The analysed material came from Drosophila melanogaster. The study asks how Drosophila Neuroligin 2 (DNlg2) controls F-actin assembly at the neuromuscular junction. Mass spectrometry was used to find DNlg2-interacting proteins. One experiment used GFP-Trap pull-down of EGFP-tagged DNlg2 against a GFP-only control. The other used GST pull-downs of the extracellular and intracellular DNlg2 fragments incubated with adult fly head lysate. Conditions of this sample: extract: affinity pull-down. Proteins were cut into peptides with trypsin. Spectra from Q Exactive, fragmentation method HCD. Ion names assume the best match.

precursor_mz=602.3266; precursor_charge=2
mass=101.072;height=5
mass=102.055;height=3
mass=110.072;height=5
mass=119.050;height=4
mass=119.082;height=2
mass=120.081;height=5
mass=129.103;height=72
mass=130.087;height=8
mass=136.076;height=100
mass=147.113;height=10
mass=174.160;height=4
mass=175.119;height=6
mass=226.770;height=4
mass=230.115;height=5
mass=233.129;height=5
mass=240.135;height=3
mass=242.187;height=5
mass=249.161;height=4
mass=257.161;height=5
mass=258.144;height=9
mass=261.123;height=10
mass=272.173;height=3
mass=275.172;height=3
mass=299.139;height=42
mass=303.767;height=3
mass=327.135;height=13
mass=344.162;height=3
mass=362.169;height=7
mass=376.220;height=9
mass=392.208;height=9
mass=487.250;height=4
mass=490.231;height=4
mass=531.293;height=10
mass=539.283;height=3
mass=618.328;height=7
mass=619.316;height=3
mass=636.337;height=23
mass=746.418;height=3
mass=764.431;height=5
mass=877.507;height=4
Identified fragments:
- y1 +K, 147.113
- y2 +Q, 275.172
- y3 +T, 376.220
- y4 +Y, 539.283
- y5 +P, 636.337
- y6 +K, 764.431
- b2 +YY, 327.135
- y1-H2O, 129.103
- y1-NH3, 130.087
- y2-H2O, 257.161
- y2-NH3, 258.144
- y5-H2O, 618.328
- y6-H2O, 746.418
- a2, 299.139
- internal TQ, 230.115
- internal PY-CO, 233.129
- internal LK, 242.187
- internal PY, 261.123
- internal PYT-H2O, 344.162
- internal PYT, 362.169
- internal PYTQ, 490.231
- Q immonium, 101.072
- Y immonium, 136.076
Proposed peptides:
- YYLKPYTQK, confident
Chemical formula: C59H86N12O15; Calculated monoisotopic mass: 1202.6336 Da; Mass error: +4.2 ppm; Intensity explained: 83%; Cleavages seen: 7 of 8; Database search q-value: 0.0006; Species: Drosophila melanogaster; Measured neutral mass: 1202.639 Da; Order not fixed by the main ion series: none